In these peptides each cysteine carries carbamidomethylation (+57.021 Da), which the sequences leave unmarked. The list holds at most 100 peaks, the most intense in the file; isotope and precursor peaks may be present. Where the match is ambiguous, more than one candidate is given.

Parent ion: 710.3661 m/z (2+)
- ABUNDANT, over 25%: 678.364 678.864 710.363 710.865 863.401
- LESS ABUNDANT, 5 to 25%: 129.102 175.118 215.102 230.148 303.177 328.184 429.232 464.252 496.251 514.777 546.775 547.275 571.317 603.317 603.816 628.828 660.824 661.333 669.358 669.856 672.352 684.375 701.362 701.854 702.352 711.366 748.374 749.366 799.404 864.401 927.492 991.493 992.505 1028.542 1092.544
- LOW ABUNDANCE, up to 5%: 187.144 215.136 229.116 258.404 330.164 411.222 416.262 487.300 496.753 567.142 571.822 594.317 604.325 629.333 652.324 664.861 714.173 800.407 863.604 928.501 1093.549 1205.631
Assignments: 175.118: y(1); 215.102: b(2); 229.116: int DL; 230.148: int TK; 303.177: y(2); 328.184: b(3); 330.164: int DLT; 411.222: b(4)-H2O; 416.262: y(3); 429.232: b(4); 464.252: y(8)-CH4SO^2; 487.300: y(4); 496.251: y(8)^2; 496.753: y(8)^2 13C; 514.777: y(9)-CH4SO^2; 546.775: y(9)^2; 547.275: y(9)^2 13C; 571.317: y(10)-CH4SO^2; 571.822: y(10)-CH4SO^2 13C; 594.317: y(10)-H2O^2; 603.317: y(10)^2; 603.816: y(10)^2 13C; 628.828: y(11)-CH4SO^2; 629.333: y(11)-CH4SO^2 13C; 660.824: y(11)^2; 672.352: b(6); 678.364: prec-CH4SO^2; 678.864: prec-CH4SO^2 13C; 684.375: y(6)-CH4SO; 701.362: prec-H2O^2; 701.854: prec-NH3^2; 702.352: prec-NH3^2 13C; 710.363: prec^2; 710.865: prec^2 13C; 711.366: prec^2 13C2; 748.374: y(6); 799.404: y(7)-CH4SO; 800.407: y(7)-CH4SO 13C; 863.401: y(7); 864.401: y(7) 13C; 927.492: y(8)-CH4SO; 928.501: y(8)-CH4SO 13C; 991.493: y(8); 992.505: y(8) 13C; 1028.542: y(9)-CH4SO; 1092.544: y(9); 1093.549: y(9) 13C; 1205.631: y(10)
Interpretation: VDLTKDNM[Oxidation]ALQR
Match probability: 0.99
Competing matches: none close
Mods: oxidation on M8
Monoisotopic mass: 1418.7188 Da
Mass error: -0.8 ppm
Share of listed intensity explained: 90%
Protein match: Stress-70 protein, mitochondrial (HSPA9, P38646)
Measured neutral mass: 1418.718 Da
Residues whose order the peaks leave open: N7-M8

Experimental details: The sample originates from Homo sapiens. Sample details: extract: immunoprecipitate, in-gel tryptic digest. Protease for the digest: trypsin. Instrument used: Orbitrap Exploris 480. Fragmentation used: HCD.